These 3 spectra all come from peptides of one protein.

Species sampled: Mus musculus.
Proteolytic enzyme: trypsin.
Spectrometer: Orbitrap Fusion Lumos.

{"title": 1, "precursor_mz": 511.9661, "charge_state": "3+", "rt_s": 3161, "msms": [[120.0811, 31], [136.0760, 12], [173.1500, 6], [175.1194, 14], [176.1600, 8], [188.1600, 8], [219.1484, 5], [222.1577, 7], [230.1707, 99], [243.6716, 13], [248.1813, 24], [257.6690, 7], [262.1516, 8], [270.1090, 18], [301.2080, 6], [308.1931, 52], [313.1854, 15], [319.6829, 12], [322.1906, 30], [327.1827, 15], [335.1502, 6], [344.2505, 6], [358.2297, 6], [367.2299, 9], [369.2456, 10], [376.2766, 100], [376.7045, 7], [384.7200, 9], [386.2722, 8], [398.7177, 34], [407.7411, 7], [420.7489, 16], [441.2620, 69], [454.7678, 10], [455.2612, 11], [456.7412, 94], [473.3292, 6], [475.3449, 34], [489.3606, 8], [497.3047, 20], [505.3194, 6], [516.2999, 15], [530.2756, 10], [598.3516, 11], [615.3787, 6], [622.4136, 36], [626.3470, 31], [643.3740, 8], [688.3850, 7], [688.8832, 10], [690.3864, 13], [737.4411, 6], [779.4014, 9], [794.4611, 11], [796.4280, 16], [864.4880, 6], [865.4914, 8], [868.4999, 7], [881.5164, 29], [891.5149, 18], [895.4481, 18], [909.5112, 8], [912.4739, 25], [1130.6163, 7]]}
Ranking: {"[TMT6plex]-RQEPGDFVK[TMT6plex]": "99%"}
Assignments:
376.2766  y1
475.3449  y2
622.4136  y3
737.4411  y4
794.4611  y5
891.5149  y6
386.2722  b1
257.6690  b2(2+)
643.3740  b3
322.1906  b3(2+)
912.4739  b6
456.7412  b6(2+)
530.2756  b7(2+)
1130.6163  y8-H2O
497.3047  b2-NH3
626.3470  b3-NH3
313.1854  b3-H2O(2+)
895.4481  b6-NH3
615.3787  a3
270.1090  internal PGD
120.0811  Imm-F
230.1707  cleaved tag

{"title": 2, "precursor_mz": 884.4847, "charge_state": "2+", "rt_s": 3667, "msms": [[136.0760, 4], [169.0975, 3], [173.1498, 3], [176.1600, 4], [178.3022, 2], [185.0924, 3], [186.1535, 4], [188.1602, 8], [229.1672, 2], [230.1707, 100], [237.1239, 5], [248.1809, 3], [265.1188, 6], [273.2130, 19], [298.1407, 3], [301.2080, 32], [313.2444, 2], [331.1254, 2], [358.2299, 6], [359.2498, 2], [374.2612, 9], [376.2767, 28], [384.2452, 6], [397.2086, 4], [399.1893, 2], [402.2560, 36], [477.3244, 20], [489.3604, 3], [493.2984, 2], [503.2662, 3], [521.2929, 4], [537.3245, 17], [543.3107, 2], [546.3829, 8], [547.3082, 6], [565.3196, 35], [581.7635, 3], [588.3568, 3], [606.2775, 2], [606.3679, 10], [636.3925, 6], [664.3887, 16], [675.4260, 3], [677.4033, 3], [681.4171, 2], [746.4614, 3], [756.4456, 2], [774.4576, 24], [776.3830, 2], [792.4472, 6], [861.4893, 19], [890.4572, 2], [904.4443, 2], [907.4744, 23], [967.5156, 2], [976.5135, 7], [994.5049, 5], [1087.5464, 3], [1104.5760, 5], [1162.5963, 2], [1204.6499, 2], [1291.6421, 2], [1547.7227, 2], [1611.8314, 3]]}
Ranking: {"[TMT6plex]-ATYVQDSPAETK[TMT6plex]": "99%"}
Assignments:
376.2767  y1
477.3244  y2
606.3679  y3
677.4033  y4
774.4576  y5
861.4893  y6
976.5135  y7
1104.5760  y8
301.2080  b1
402.2560  b2
565.3196  b3
664.3887  b4
792.4472  b5
907.4744  b6
994.5049  b7
1162.5963  b9
1291.6421  b10
359.2498  y1-NH3
588.3568  y3-H2O
756.4456  y5-H2O
1087.5464  y8-NH3
384.2452  b2-H2O
547.3082  b3-H2O
273.2130  a1
374.2612  a2
537.3245  a3
636.3925  a4
169.0975  internal PA
185.0924  internal SP
237.1239  internal TY-CO
265.1188  internal TY
298.1407  internal PAE
331.1254  internal QDS
399.1893  internal PAET
136.0760  Imm-Y
230.1707  cleaved tag

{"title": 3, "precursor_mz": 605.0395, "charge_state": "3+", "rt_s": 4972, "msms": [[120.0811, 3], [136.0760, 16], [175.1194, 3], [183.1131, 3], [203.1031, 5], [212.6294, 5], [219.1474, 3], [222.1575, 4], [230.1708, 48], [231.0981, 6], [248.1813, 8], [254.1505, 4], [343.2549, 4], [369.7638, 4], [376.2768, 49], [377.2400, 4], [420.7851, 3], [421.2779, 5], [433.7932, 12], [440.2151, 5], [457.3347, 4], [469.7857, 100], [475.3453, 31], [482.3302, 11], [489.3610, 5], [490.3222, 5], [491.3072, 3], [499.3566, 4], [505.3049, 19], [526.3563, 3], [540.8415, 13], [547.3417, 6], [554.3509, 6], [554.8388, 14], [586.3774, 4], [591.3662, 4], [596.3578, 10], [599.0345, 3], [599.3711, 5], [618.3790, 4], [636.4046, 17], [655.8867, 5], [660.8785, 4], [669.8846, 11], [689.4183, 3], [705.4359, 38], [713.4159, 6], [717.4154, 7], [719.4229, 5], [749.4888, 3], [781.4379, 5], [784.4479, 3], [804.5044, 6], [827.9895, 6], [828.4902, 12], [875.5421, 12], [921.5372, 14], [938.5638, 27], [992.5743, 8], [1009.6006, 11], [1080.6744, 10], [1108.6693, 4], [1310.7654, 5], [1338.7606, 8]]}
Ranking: {"[TMT6plex]-LRPGLGDAVTEVK[TMT6plex]": "99%"}
Assignments:
376.2768  y1
475.3453  y2
705.4359  y4
804.5044  y5
875.5421  y6
343.2549  b1
499.3566  b2
938.5638  b7
469.7857  b7(2+)
1009.6006  b8
505.3049  b8(2+)
1108.6693  b9
554.8388  b9(2+)
1338.7606  b11
669.8846  b11(2+)
719.4229  b12(2+)
457.3347  y2-H2O
586.3774  y3-H2O
482.3302  b2-NH3
636.4046  b4-NH3
749.4888  b5-NH3
921.5372  b7-NH3
992.5743  b8-NH3
596.3578  b10-H2O(2+)
660.8785  b11-H2O(2+)
1080.6744  a9
1310.7654  a11
599.0345  parent-H2O(3+)
203.1031  internal TE-CO
231.0981  internal TE
440.2151  internal PGLGD
230.1708  cleaved tag
599.3711  parent-H2O(3+) 13C

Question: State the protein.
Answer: Gamma-aminobutyric acid receptor subunit alpha-3 (Gabra3, P26049).

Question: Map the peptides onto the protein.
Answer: RQEPGDFVK (34-42), LRPGLGDAVTEVK (82-94), ATYVQDSPAETK (436-447).

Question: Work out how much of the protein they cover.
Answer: A total of 34 of 492 residues (7%).